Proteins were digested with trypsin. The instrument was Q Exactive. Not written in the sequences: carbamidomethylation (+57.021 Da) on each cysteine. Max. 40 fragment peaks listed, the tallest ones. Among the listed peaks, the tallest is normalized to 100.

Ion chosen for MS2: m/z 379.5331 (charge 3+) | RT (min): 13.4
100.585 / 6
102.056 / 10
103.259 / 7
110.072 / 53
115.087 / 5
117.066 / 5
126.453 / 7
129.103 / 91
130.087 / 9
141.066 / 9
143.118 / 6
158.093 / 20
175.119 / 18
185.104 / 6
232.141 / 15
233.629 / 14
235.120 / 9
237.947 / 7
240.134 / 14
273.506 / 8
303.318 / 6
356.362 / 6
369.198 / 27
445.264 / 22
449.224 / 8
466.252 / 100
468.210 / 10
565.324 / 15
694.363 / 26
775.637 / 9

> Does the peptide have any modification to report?
No, none to report.

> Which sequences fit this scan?
  NAEKEVPHGR (0.99)

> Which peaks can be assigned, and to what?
{"immonium E": 102.056, "immonium H": 110.072, "a(2)": 158.093, "y(1)": 175.119, "y(3)²⁺": 185.104, "y(2)": 232.141, "y(4)²⁺": 233.629, "internal-PH": 235.120, "y(3)": 369.198, "y(4)-NH3": 449.224, "y(4)": 466.252, "y(5)": 565.324, "y(6)": 694.363}

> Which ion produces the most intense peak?
The peak at m/z 466.252 comes from y(4), that is, the last 4 residues (PHGR), charge 1+.